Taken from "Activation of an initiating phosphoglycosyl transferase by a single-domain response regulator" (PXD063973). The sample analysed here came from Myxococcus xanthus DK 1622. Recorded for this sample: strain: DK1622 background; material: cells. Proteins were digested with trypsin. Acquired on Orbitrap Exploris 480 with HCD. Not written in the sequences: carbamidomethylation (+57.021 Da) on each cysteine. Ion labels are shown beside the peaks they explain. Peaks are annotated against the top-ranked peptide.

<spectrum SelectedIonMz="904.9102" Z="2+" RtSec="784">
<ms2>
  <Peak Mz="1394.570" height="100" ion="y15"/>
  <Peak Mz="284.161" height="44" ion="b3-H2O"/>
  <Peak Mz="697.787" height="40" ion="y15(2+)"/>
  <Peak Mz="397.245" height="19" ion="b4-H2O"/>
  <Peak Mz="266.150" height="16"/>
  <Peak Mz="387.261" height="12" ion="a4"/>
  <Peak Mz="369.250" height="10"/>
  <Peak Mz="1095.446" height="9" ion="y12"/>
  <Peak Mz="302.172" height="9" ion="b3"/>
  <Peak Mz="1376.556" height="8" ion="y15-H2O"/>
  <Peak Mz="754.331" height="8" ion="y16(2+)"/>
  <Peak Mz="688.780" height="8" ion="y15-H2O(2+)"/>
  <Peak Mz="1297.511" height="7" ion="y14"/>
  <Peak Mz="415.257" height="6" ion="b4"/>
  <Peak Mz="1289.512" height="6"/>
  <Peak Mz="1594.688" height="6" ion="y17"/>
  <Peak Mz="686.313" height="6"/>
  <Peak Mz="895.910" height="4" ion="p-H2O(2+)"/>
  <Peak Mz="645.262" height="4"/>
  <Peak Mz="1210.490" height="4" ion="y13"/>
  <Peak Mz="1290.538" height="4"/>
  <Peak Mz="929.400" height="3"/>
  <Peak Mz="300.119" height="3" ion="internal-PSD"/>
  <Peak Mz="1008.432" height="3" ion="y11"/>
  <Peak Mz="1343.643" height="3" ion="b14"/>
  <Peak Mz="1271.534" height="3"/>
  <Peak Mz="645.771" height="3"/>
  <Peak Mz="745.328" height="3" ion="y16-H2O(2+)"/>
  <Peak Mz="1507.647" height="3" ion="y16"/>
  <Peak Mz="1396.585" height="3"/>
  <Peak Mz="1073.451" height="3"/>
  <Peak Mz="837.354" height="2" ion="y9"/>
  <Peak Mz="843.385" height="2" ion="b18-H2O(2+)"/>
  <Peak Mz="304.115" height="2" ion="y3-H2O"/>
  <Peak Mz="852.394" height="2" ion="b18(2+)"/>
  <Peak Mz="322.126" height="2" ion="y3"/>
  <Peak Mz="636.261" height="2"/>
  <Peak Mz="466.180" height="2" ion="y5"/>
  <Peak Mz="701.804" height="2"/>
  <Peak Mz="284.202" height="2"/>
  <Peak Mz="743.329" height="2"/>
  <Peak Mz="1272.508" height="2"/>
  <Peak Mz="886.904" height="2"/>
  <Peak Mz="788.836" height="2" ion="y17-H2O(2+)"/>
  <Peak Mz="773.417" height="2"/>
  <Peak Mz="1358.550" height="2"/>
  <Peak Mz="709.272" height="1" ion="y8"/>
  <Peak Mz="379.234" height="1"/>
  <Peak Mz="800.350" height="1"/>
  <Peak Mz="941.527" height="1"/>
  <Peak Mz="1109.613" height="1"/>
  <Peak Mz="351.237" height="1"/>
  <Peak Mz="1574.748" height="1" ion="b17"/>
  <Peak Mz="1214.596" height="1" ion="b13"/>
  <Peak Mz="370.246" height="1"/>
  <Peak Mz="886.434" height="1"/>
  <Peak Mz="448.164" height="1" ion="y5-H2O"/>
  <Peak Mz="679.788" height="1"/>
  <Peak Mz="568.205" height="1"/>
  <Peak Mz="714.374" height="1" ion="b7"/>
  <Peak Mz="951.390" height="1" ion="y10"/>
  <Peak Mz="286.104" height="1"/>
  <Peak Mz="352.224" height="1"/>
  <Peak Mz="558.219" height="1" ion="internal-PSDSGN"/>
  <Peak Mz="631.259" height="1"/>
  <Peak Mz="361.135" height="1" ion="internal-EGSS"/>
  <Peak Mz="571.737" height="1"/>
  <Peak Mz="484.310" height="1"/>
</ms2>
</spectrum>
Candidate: LTSLPSDSGNKGGEGSSES
P(correct): 0.99
Modified residues: none | Molecular formula: C71H117N21O34 | Explained intensity: 78% | Protein's organism: Myxococcus xanthus | Observed mass: 1807.806 Da